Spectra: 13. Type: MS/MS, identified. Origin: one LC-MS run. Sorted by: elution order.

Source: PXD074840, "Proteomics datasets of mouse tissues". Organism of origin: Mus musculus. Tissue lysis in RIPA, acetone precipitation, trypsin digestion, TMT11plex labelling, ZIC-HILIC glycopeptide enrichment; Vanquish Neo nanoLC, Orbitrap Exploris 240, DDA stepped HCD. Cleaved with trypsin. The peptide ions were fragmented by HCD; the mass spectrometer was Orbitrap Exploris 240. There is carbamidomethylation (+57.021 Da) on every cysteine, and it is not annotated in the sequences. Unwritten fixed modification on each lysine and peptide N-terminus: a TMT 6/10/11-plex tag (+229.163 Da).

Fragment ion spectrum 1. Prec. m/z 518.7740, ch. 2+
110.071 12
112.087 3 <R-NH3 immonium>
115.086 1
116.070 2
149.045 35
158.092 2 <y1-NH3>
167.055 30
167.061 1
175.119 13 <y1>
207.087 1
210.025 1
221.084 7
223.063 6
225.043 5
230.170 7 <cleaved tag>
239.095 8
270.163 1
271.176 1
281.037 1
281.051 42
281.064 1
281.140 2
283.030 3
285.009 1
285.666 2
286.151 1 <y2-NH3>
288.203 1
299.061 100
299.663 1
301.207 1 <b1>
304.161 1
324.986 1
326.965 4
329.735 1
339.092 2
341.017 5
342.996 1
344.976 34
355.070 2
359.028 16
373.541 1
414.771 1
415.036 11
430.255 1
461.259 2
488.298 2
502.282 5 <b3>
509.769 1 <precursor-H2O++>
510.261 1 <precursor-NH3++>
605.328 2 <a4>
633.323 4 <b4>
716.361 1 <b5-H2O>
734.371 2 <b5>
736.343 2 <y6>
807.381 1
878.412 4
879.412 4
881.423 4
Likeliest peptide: ASNMTQR (0.90)
PTMs: only the fixed ones | Error: +0.0 ppm | Matched intensity: 11% | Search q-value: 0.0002 | Order taken from the database: S2-N3

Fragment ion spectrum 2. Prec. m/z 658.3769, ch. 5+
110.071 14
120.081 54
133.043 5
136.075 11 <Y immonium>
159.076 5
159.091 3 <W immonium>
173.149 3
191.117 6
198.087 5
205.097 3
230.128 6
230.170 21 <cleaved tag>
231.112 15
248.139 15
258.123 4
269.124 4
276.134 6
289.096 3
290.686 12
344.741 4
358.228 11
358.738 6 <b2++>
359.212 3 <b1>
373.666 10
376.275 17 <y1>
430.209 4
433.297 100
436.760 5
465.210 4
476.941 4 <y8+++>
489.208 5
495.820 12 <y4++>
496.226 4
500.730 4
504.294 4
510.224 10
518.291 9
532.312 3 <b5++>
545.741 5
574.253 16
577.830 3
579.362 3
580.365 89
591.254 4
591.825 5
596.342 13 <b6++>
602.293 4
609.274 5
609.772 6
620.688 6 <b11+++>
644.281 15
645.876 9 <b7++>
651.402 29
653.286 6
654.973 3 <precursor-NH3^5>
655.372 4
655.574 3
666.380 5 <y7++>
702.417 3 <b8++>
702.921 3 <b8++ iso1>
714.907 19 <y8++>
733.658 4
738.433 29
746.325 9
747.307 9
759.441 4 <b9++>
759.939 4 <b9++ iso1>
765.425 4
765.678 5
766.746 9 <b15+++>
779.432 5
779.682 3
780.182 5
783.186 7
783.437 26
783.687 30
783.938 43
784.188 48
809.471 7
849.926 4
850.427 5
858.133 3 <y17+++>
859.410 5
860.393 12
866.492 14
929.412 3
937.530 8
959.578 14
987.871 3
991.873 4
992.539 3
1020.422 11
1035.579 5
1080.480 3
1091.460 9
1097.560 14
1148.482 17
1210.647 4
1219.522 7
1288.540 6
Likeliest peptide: EKPSYQVINWRPPEDQEKK (0.99)
PTMs: only the fixed ones | Error: -0.1 ppm | Matched intensity: 15% | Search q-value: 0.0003 | Order taken from the database: P3-Y5, W10-R11, P13-D15, Q16-K18

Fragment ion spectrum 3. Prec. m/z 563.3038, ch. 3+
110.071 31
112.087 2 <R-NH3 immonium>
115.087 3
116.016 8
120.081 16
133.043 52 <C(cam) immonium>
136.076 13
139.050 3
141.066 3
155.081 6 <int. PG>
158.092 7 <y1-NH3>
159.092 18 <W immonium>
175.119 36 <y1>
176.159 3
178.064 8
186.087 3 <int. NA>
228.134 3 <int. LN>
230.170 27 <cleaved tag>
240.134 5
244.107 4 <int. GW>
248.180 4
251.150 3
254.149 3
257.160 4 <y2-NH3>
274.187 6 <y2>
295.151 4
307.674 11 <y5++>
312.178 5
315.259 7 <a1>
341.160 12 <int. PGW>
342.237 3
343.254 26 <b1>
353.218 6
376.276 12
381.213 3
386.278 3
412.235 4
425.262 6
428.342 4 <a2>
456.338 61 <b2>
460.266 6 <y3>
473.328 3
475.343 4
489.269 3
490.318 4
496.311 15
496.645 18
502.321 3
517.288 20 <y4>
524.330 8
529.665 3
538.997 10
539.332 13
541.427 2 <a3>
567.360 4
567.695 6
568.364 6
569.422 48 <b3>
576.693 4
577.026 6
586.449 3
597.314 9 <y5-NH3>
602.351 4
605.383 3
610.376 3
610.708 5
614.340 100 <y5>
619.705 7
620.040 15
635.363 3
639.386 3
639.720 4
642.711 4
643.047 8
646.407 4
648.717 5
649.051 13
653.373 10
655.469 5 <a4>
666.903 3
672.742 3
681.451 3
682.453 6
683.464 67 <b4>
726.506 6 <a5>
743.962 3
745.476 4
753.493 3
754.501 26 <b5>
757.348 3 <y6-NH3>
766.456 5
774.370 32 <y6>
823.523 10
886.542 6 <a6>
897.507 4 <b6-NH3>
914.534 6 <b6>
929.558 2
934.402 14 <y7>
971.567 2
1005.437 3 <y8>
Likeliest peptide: ILLNACCPGWVR (0.99)
PTMs: only the fixed ones | Error: -0.3 ppm | Matched intensity: 62% | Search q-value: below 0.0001 | Order taken from the database: none

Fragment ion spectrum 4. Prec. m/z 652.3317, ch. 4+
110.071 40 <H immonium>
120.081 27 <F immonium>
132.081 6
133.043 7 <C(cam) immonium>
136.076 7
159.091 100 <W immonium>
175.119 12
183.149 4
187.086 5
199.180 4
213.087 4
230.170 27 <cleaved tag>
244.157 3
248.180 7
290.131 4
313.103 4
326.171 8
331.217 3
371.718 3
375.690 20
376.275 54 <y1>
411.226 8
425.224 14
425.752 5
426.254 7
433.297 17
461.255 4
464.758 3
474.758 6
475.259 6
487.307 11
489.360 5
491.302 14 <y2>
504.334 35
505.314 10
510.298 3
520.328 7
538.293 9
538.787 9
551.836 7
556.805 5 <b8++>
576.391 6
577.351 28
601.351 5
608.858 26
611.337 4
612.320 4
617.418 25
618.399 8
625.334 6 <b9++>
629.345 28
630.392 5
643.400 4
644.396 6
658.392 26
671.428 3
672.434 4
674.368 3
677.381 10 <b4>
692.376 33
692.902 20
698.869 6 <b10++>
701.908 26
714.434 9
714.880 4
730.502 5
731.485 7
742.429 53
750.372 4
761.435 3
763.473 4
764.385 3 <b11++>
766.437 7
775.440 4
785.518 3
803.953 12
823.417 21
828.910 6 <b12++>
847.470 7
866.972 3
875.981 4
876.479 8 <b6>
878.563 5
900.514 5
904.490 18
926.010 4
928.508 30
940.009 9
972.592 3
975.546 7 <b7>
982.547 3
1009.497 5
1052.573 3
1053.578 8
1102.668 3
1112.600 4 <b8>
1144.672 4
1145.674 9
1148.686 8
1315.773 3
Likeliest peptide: AQFTAQVHHFMELCWDK (0.99)
PTMs: only the fixed ones | Error: +0.0 ppm | Matched intensity: 29% | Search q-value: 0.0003 | Order taken from the database: A1-T4, A5-Q6, L13-W15

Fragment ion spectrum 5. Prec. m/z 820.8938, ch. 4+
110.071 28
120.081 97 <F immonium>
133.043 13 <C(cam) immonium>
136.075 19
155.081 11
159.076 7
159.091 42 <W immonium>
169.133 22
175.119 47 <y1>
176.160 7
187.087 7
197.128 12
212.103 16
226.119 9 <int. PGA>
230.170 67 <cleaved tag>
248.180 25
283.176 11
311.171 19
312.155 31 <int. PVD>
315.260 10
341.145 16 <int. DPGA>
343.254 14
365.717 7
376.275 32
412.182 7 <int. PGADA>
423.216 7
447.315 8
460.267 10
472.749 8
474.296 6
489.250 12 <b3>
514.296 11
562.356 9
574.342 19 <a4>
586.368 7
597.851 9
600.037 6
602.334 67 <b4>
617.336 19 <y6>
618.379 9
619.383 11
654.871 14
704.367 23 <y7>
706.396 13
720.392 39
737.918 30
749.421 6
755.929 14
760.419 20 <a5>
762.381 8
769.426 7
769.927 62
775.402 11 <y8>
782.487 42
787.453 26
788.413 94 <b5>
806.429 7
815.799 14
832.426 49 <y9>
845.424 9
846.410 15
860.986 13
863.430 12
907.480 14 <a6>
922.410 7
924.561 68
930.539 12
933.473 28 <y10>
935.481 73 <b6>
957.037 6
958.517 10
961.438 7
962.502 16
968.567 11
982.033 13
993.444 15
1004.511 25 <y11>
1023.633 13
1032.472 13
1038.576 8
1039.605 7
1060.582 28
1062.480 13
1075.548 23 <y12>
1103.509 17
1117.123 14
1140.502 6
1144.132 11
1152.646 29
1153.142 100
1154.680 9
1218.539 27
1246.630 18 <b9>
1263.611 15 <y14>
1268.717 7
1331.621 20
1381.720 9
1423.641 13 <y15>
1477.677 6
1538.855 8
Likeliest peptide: DSGLWFPVDPGADASLCGMAATGASGTNAVR (0.99)
PTMs: only the fixed ones | Error: -0.9 ppm | Matched intensity: 42% | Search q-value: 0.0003 | Order taken from the database: D1-G3, P7-D9, P10-L16, G18-M19, G26-V30

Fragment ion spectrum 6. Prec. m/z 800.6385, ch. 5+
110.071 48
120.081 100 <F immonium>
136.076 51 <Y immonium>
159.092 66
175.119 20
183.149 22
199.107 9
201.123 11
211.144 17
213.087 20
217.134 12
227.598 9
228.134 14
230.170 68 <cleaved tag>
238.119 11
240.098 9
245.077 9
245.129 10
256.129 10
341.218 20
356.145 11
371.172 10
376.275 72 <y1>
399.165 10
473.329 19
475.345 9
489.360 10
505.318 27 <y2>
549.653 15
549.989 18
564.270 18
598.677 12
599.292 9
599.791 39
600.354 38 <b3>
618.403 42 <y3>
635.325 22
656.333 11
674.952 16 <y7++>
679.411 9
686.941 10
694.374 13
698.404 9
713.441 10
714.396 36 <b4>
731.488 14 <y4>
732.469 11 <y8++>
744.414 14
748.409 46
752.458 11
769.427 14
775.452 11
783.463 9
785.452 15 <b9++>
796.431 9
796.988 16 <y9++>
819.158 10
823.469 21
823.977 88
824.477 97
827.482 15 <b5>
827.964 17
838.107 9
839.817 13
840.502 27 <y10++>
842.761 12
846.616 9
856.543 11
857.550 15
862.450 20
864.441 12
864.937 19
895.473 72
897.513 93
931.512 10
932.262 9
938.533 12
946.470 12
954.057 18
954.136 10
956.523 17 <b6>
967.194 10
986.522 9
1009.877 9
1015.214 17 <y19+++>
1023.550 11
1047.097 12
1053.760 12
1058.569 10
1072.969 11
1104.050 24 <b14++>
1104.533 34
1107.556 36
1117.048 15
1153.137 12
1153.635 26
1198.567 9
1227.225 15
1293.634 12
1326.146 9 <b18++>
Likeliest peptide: QLENLEQQKYDDEDISEDIKFLLEK (0.99)
PTMs: only the fixed ones | Error: +0.3 ppm | Matched intensity: 29% | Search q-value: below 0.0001 | Order taken from the database: Q1-E3, Q7-K9, Y10-D14, I19-F21

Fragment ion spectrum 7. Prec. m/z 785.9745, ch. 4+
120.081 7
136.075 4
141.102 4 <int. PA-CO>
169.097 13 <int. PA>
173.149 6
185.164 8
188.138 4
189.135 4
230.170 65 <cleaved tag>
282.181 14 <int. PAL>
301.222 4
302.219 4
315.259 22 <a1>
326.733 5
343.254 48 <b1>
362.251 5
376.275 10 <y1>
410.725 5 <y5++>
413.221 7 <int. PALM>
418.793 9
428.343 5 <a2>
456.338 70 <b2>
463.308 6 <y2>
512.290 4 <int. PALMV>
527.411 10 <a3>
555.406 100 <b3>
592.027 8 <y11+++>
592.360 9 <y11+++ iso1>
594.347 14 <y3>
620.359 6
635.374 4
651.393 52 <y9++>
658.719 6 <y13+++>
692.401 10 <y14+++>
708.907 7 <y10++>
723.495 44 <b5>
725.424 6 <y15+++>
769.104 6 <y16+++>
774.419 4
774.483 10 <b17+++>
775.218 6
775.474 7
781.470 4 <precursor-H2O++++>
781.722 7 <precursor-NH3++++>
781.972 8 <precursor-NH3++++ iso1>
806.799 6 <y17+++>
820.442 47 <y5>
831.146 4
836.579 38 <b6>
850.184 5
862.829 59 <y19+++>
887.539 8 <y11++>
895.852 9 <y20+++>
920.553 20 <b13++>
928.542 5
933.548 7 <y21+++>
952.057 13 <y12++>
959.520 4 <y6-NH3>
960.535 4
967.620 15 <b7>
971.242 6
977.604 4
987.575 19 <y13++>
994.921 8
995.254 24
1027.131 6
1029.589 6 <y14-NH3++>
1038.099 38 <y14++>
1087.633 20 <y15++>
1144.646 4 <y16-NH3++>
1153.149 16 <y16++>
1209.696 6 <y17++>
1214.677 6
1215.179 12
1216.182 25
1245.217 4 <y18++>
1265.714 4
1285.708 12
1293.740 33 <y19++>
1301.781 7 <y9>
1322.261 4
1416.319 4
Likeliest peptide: ILVPALMVTAEKDIVLRPEMSK (0.99)
PTMs: only the fixed ones | Error: +0.1 ppm | Matched intensity: 81% | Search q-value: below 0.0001 | Order taken from the database: I14-R17, P18-E19

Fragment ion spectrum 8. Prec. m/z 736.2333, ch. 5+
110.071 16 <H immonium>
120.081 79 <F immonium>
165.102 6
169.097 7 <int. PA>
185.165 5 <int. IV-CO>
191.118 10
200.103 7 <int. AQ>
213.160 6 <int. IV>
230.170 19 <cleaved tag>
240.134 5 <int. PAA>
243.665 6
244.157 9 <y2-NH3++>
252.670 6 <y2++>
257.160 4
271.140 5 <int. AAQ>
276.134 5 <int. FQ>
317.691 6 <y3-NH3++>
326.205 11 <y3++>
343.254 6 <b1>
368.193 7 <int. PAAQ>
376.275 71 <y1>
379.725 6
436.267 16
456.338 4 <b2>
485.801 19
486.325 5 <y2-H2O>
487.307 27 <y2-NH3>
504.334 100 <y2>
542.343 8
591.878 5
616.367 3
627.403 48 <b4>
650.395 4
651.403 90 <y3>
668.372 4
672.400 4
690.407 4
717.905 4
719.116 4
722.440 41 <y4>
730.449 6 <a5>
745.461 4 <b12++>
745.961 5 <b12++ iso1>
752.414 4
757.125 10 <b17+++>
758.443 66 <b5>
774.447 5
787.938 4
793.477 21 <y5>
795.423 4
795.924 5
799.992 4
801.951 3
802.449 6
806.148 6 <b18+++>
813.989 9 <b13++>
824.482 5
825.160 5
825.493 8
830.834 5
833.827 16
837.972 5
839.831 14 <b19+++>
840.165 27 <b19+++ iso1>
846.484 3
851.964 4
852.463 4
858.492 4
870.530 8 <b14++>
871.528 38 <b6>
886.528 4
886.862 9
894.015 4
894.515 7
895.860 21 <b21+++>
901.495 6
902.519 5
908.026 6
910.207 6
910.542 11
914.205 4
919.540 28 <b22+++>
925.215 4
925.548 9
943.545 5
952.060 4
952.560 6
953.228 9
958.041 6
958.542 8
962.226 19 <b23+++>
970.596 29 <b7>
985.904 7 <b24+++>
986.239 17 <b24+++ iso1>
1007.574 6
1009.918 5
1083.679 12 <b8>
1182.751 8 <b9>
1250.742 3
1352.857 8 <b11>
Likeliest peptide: LLGNMIVIVLGHHLGKDFTPAAQAAFQK (0.99)
PTMs: only the fixed ones | Error: +1.1 ppm | Matched intensity: 74% | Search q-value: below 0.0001 | Order taken from the database: G3-N4, L10-G11, G15-D17, P20-A21

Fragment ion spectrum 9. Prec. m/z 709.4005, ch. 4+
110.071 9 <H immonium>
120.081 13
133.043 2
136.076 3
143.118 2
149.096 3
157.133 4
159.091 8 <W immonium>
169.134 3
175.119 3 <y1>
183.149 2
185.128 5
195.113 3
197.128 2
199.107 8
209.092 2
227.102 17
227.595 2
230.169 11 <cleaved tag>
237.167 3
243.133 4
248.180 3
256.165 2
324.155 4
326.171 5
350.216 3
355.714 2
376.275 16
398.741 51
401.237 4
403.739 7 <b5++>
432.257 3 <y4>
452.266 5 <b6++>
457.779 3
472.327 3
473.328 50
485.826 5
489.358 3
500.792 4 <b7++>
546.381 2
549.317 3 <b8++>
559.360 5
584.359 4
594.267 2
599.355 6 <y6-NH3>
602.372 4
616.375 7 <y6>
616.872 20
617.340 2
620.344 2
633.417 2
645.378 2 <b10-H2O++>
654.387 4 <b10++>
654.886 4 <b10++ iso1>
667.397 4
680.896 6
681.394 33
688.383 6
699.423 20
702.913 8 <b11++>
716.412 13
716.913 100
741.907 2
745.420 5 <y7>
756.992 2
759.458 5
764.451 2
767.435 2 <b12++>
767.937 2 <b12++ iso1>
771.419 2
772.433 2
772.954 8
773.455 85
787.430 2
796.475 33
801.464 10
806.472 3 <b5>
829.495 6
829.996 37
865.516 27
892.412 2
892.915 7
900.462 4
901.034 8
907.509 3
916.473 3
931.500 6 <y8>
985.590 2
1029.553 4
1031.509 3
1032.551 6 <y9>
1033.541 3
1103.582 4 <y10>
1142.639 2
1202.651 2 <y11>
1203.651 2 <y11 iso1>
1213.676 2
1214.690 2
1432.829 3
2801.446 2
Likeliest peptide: IHTQPPPPPIPEVVATWEAISLGR (0.90)
PTMs: only the fixed ones | Error: +1.3 ppm | Matched intensity: 14% | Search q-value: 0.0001 | Order taken from the database: I1-P5, P9-I10, A19-I20, S21-G23

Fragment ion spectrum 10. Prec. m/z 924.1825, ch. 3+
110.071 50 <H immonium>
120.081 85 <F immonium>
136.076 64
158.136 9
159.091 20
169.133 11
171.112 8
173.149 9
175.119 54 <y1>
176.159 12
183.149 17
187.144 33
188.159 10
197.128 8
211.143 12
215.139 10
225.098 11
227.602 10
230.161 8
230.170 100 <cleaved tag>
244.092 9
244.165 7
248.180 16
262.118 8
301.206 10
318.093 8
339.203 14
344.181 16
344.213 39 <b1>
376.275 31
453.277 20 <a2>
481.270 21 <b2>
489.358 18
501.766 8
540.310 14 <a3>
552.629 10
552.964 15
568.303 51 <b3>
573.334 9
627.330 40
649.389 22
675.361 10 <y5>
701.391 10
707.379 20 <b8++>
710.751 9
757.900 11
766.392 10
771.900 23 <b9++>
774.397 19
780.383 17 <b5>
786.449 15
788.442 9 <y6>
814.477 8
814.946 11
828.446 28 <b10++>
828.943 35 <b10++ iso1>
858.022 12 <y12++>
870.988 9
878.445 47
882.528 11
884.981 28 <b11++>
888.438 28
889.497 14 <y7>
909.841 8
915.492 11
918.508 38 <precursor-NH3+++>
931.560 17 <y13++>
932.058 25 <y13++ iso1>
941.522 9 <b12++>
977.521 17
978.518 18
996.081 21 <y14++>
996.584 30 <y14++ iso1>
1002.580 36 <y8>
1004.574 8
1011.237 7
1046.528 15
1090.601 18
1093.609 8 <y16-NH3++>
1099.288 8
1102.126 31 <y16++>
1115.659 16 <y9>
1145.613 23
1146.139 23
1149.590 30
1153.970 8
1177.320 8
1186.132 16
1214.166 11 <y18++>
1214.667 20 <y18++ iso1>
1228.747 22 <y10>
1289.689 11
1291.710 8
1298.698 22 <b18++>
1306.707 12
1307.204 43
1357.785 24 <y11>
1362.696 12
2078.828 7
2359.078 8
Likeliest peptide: NHSPDEFKELILTLCNLIR (0.99)
PTMs: only the fixed ones | Error: +0.1 ppm | Matched intensity: 49% | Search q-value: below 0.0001 | Order taken from the database: P4-D5, C15-I18

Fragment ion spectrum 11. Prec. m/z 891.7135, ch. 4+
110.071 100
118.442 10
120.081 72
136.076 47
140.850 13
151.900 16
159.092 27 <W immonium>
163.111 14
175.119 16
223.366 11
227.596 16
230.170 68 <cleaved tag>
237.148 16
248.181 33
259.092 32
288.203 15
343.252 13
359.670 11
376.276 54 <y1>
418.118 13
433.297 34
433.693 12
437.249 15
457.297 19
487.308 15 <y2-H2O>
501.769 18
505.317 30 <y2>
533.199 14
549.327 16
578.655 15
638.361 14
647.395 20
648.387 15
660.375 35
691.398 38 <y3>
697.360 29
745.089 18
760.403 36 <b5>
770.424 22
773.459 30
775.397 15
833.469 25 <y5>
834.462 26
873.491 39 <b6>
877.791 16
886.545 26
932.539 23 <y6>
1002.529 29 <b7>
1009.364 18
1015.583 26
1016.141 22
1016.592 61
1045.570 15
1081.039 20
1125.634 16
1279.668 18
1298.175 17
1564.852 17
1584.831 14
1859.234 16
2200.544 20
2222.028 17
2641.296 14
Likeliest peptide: TVSNELEEEELATLSEEDIVTAVAAWEK (0.90)
PTMs: only the fixed ones | Error: +1.8 ppm | Matched intensity: 25% | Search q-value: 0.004 | Order taken from the database: T1-E5, E8-A22
Likely interfering peptide: TIESILEPVAQQISHLVIMHEEGEVDGK, 4+, precursor 890.73. Ions: y2 433.297, y4 647.395, b4 660.375, b5 773.459, b6 886.545, b7 1015.583

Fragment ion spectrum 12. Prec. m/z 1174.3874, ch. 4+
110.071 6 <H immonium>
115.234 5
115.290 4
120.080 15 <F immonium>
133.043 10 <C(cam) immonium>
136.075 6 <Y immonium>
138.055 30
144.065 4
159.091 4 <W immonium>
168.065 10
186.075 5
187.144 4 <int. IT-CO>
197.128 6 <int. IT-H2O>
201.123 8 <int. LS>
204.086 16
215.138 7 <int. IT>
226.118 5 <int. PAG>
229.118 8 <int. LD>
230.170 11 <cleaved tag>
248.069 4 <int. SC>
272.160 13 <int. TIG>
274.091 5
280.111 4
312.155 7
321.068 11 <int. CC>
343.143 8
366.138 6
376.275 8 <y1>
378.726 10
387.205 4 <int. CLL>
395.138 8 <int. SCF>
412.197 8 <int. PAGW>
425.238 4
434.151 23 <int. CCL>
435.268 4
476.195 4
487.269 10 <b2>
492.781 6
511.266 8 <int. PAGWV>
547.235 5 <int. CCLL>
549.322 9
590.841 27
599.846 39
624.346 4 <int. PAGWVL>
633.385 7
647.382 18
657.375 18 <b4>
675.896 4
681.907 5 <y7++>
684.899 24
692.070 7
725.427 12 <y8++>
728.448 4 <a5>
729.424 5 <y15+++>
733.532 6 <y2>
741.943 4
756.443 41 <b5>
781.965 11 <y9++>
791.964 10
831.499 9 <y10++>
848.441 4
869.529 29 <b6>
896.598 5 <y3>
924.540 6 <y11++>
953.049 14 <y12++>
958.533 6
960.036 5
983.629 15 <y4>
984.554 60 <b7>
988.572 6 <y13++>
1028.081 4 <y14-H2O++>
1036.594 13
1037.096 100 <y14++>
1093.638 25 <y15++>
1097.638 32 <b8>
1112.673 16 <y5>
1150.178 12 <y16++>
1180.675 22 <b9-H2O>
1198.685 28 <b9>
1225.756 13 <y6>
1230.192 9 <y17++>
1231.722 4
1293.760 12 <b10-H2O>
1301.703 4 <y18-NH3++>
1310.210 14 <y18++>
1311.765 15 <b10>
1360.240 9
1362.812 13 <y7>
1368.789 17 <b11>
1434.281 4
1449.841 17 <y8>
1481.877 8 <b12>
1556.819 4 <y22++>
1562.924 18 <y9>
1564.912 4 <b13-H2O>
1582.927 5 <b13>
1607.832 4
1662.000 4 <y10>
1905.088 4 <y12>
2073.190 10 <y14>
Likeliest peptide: EQLGVLDITIGLTSCFVCCLLPAGWVLSHLESYKK (0.99)
PTMs: only the fixed ones | Error: -1.9 ppm | Matched intensity: 72% | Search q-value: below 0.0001 | Order taken from the database: E1-Q2, L3-G4, S14-V17

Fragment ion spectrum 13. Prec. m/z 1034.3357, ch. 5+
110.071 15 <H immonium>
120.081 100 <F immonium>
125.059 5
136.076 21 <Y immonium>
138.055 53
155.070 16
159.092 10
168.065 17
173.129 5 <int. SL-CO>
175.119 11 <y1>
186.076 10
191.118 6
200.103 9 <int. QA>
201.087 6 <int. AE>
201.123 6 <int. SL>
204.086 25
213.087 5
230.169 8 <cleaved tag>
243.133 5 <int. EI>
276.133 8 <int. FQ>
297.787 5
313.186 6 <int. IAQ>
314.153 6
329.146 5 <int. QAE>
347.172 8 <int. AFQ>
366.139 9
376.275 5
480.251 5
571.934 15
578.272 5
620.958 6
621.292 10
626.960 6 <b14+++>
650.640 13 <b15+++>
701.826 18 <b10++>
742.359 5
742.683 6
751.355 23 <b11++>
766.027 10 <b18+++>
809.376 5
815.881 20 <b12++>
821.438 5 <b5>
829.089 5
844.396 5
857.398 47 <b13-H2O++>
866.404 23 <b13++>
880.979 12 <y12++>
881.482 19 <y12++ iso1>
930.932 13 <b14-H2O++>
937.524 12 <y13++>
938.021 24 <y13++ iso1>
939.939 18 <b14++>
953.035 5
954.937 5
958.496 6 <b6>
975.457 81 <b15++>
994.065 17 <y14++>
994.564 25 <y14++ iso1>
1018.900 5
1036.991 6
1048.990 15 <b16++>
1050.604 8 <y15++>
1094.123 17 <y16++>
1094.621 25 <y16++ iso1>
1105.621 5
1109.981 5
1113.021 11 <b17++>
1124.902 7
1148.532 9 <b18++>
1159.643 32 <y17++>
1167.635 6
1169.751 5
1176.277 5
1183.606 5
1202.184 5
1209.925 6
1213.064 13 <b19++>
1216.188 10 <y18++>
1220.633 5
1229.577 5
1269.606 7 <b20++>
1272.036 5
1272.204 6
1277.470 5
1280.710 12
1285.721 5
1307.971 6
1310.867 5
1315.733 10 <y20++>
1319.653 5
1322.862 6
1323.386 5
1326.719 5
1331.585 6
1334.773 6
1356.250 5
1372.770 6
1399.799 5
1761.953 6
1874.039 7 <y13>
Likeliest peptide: PEEVHHGEEEVETFAFQAEIAQLMSLIINTFYSNKEIFLR (0.99)
PTMs: only the fixed ones | Error: +0.1 ppm | Matched intensity: 65% | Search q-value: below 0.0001 | Order taken from the database: P1-H5, G7-E10, A21-Q22, N29-L39